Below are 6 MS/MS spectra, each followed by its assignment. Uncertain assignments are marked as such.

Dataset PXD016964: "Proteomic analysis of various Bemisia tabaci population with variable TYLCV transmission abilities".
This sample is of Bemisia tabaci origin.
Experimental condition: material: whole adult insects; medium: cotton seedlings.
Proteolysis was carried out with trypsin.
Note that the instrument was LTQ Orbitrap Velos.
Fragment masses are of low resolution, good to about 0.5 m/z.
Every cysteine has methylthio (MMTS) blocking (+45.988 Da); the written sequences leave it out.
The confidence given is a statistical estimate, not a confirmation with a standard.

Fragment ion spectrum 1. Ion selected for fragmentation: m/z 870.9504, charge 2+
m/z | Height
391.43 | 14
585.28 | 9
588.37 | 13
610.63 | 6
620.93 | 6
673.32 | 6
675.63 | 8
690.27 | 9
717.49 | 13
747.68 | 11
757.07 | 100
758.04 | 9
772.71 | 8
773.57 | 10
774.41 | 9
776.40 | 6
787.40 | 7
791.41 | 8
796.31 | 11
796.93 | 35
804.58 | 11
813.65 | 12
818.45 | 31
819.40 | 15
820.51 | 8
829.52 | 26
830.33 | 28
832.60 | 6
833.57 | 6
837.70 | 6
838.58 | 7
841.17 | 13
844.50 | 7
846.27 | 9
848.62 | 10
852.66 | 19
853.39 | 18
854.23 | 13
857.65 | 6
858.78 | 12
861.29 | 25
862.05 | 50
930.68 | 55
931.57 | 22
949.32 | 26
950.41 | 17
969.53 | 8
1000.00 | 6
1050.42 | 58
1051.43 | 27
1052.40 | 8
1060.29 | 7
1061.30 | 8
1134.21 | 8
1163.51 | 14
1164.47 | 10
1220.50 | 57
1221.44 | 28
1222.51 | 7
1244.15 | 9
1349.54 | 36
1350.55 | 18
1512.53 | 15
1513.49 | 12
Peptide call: NLYEGLTMTEAELKK selected as M+1
Match confidence: firm
Peak labels:
588.37,y5
818.45,y7
949.32,y8
1050.42,y9
1163.51,y10
1220.50,y11
610.63,y11++
1349.54,y12
1512.53,y13
757.07,y13++
690.27,b6
791.41,b7
673.32,b6-NH3
861.29,prec-H2O++
819.40,y7 iso1
950.41,y8 iso1
1051.43,y9 iso1
1164.47,y10 iso1
1221.44,y11 iso1
1350.55,y12 iso1
1513.49,y13 iso1

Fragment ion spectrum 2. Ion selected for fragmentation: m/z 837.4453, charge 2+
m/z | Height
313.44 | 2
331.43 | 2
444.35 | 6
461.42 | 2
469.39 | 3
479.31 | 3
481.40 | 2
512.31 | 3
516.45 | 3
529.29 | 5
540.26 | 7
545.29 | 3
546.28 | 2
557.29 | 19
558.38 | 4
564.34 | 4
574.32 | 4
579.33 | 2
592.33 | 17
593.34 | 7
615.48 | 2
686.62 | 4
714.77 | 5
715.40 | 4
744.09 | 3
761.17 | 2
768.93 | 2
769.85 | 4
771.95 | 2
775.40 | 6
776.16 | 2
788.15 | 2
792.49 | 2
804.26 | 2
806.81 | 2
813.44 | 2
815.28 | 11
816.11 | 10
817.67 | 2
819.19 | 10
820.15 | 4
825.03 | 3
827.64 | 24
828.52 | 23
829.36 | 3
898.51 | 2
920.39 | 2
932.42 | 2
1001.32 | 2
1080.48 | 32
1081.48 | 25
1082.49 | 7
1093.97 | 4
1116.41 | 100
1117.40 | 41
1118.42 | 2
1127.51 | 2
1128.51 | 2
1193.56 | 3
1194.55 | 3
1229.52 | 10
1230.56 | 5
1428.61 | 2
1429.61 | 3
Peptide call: LMAQIPVEELTTEAK selected as M+1
Match confidence: speculative
Peak labels:
920.39,y8
1116.41,y10
1229.52,y11
615.48,y11++
714.77,y13++
444.35,b4
557.29,b5
540.26,b5-NH3
529.29,a5
827.64,prec-H2O++
558.38,b5 iso1
1117.40,y10 iso1
1230.56,y11 iso1

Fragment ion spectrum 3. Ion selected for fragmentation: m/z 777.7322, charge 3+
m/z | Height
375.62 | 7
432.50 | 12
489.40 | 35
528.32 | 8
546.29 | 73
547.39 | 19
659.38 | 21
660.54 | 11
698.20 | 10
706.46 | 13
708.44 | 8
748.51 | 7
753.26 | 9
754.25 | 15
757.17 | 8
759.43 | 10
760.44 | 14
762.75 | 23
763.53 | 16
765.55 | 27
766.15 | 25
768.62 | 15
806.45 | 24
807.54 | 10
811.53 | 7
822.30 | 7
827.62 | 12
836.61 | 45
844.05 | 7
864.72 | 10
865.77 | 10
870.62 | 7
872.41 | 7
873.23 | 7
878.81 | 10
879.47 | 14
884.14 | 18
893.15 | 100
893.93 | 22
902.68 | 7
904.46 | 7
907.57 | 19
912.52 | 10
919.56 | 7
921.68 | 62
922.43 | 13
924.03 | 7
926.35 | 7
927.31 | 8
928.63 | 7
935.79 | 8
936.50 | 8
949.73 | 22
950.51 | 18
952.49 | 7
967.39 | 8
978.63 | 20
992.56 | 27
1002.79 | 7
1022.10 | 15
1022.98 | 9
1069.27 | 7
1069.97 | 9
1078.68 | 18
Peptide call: EHGYNPIGVDLSELFLGGGSIR selected as M+1
Match confidence: firm
Peak labels:
489.40,y5
546.29,y6
659.38,y7
806.45,y8
919.56,y9
760.44,y15++
865.77,y17++
698.20,b6
811.53,b7
967.39,b9
706.46,b13++
762.75,b14++
836.61,b15++
893.15,b16++
921.68,b17++
978.63,b19++
1022.10,b20++
1078.68,b21++
528.32,y6-H2O
827.62,b15-H2O++
884.14,b16-H2O++
912.52,b17-H2O++
547.39,y6 iso1
660.54,y7 iso1
807.54,y8 iso1

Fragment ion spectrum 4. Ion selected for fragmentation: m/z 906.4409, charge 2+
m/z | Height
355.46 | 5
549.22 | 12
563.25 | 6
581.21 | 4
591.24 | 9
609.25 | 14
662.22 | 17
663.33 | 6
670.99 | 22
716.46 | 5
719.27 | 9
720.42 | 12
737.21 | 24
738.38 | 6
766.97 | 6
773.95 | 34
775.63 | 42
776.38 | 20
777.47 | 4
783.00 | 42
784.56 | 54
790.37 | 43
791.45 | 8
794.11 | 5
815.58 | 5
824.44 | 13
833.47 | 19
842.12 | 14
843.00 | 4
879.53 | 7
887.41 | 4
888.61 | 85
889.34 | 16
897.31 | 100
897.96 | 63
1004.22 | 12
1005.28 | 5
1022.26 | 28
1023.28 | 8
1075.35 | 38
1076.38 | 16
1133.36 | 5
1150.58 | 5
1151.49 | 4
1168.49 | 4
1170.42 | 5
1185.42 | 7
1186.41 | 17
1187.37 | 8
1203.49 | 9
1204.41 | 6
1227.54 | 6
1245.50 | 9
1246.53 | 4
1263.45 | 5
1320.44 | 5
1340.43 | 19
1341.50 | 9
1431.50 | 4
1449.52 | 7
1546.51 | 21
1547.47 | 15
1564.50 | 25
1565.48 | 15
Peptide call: EDQVHQGLDKLGEDTK
Match confidence: firm
Peak labels:
549.22,y5
662.22,y6
790.37,y7
1075.35,y10
1203.49,y11
1340.43,y12
670.99,y12++
720.42,y13++
784.56,y14++
842.12,y15++
609.25,b5
737.21,b6
794.11,b7
1022.26,b9
1150.58,b10
1263.45,b11
1320.44,b12
1449.52,b13
1564.50,b14
783.00,b14++
887.41,y8-H2O
1185.42,y11-H2O
1186.41,y11-NH3
591.24,b5-H2O
719.27,b6-H2O
889.34,b8-H2O
1004.22,b9-H2O
1133.36,b10-NH3
1245.50,b11-H2O
1431.50,b13-H2O
1546.51,b14-H2O
581.21,a5
897.31,prec-H2O++
663.33,y6 iso1
738.38,b6 iso1
791.45,y7 iso1
1023.28,b9 iso1
1076.38,y10 iso1
1187.37,y11-NH3 iso1
1204.41,y11 iso1
1341.50,y12 iso1
1547.47,b14-H2O iso1
1565.48,b14 iso1

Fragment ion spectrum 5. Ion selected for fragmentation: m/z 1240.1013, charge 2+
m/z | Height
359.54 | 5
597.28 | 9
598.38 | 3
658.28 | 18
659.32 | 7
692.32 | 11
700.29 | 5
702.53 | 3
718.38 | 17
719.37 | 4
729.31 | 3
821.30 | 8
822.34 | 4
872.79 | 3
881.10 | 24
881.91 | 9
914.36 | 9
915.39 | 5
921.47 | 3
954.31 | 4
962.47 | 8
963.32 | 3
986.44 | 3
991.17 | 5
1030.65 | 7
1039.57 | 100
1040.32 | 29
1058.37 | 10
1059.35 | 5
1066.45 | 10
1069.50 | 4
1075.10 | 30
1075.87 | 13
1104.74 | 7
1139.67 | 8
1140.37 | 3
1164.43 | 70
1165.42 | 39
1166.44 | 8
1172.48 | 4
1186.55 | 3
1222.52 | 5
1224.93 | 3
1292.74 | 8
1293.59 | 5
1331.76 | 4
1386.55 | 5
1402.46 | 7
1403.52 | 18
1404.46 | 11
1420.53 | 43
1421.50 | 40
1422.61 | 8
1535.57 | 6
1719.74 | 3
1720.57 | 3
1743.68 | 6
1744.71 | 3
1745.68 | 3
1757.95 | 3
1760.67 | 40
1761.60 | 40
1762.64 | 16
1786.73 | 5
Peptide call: SLEAPGYPQDQKPFVEAFDSPR selected as M+1
Match confidence: firm
Peak labels:
692.32,y6
821.30,y7
1164.43,y10
1292.74,y11
1420.53,y12
1535.57,y13
1760.67,y15
881.10,y15++
962.47,y16++
991.17,y17++
1039.57,y18++
1075.10,y19++
1139.67,y20++
718.38,b7
1058.37,b10
1186.55,b11
1786.73,b16
1403.52,y12-NH3
1743.68,y15-NH3
700.29,b7-H2O
1040.32,b10-H2O
719.37,b7 iso1
822.34,y7 iso1
1059.35,b10 iso1
1165.42,y10 iso1
1293.59,y11 iso1
1404.46,y12-NH3 iso1
1421.50,y12 iso1
1744.71,y15-NH3 iso1
1761.60,y15 iso1

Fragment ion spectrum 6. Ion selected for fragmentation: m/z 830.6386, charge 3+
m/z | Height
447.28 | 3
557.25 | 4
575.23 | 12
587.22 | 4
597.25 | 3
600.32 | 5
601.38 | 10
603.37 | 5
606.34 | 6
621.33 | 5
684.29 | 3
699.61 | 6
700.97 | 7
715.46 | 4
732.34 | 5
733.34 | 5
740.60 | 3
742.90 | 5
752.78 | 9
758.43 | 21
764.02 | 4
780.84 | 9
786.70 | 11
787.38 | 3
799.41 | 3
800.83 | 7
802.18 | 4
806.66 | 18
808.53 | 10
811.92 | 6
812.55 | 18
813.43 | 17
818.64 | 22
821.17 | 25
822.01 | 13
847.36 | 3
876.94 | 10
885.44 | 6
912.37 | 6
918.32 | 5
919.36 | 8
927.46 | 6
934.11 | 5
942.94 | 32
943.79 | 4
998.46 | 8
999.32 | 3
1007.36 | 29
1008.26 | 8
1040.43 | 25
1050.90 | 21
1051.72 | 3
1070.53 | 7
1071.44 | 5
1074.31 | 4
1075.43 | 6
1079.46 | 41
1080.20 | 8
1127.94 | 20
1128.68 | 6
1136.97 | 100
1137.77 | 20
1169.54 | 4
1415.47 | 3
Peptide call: SEDGSEDQDEADSTDDHEHEEL selected as M+1
Match confidence: good
Peak labels:
764.02,y13++
821.17,y14++
885.44,y15++
942.94,y16++
1007.36,y17++
1079.46,y19++
1136.97,y20++
758.43,y20+++
786.70,b21+++
812.55,y14-H2O++
1127.94,y20-H2O++
587.22,b6-H2O
1074.31,b10-H2O
1075.43,b10-NH3